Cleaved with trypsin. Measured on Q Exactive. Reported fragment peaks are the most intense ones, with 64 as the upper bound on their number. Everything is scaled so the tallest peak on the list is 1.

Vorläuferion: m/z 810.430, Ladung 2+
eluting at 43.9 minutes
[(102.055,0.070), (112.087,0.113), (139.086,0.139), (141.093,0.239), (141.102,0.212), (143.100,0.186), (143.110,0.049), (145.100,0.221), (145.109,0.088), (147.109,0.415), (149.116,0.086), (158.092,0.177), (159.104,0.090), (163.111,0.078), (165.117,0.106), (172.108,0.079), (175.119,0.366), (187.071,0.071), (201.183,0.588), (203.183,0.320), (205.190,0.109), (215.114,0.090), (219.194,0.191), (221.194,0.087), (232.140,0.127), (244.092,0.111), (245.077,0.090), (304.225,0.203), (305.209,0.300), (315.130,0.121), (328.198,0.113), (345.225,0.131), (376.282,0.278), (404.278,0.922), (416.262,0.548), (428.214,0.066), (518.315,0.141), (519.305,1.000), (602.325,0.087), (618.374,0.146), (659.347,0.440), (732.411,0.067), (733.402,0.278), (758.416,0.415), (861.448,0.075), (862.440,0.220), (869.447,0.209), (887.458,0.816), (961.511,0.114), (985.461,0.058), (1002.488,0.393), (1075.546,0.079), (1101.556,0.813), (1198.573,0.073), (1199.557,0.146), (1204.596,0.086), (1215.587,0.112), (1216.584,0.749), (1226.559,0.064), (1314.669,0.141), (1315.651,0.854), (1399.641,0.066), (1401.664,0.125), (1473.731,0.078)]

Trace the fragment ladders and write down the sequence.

Precursor: m/z 810.430; charge: 2+; neutral mass: 1618.845 Da.

y ions in order from the C-terminus, measured from water plus a proton (19.018):
y1 175.119: +156.101 = R
y2 232.140: +57.021 = G
y3 345.225: +113.085 = L/I
y4 416.262: +71.037 = A
y 602.325: +186.063 = possibly W, or A + D, or E + G (order not shown)
y 659.347: +57.022 = G
y 758.416: +99.069 = V
y 887.458: +129.042 = E
y 1002.488: +115.030 = D
y 1101.556: +99.068 = V
y 1216.584: +115.028 = perhaps D
Intact peptide (MH+) less the final y ion: 403.27 = V with the terminal +304.21

b ladder, starting at 1.007 for a proton, read from the N-terminus:
b1 404.278: +403.271 = V with the terminal +304.21
b2 519.305: +115.027 = perhaps D
b3 618.374: +99.069 = V
b4 733.402: +115.028 = D
b5 862.440: +129.038 = E
b6 961.511: +99.071 = V
b 1075.546: +114.035 = perhaps N, or G + G
b 1204.596: +129.050 = E

Given the precursor mass, the b ion at 1075.546 and the y ion at 602.325 break bonds that are 57.01 apart: G

That gives [iTRAQ8plex]-V[gap 115.027]VDEVGGEALGR; these steps do not settle the rest. L is written for L/I.

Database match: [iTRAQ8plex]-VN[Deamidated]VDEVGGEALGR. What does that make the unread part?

115.027 = N[Deamidated] (calculated 115.027)
Its calculated mass is 1618.847 Da, and the precursor gives 1618.845.

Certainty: very strong
Peak identities: 175.119 = y1, 232.140 = y2, 345.225 = y3, 416.262 = y4, 602.325 = y6, 659.347 = y7, 758.416 = y8, 887.458 = y9, 1002.488 = y10, 1101.556 = y11, 1216.584 = y12, 404.278 = b1, 519.305 = b2, 618.374 = b3, 733.402 = b4, 862.440 = b5, 961.511 = b6, 1075.546 = b8, 1204.596 = b9, 158.092 = y1-NH3, 215.114 = y2-NH3, 328.198 = y3-NH3, 869.447 = y9-H2O, 985.461 = y10-NH3, 1198.573 = y12-H2O, 1199.557 = y12-NH3, 376.282 = a1, 187.071 = int. GE, 244.092 = int. GGE, 245.077 = int. DE, 315.130 = int. GGEA, 102.055 = Imm-E, 112.087 = Imm-R-NH3